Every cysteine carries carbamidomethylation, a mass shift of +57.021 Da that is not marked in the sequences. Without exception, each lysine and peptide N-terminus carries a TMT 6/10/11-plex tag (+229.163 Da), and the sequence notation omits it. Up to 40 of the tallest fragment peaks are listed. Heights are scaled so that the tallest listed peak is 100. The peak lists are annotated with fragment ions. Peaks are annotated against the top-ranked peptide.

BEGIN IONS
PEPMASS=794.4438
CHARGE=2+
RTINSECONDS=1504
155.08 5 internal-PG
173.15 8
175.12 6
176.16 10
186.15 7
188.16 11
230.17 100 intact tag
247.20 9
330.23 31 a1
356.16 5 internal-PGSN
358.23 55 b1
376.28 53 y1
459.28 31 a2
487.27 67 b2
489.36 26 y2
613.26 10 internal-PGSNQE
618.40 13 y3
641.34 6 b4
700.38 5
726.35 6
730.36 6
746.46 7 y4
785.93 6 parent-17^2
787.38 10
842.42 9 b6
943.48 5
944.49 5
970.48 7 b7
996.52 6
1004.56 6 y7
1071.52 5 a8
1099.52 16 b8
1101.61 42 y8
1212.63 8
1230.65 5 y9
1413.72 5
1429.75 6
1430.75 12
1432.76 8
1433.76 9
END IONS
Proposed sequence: QEPGSNQEIK (confidence 99%)
PTMs: only the fixed ones
Calculated mass: 1586.8670 Da
Error: +3.8 ppm
Explained intensity: 78%
Backbone bonds with an ion: 8 of 9
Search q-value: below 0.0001
Measured neutral mass: 1586.873 Da
Order taken from the database: S5-N6

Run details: The sample was prepared from Mus musculus. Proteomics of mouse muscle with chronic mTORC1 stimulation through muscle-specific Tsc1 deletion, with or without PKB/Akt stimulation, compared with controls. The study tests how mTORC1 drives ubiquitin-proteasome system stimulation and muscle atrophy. Experimental condition: material: skeletal muscle. The protease here was trypsin. Data were collected on Q Exactive HF.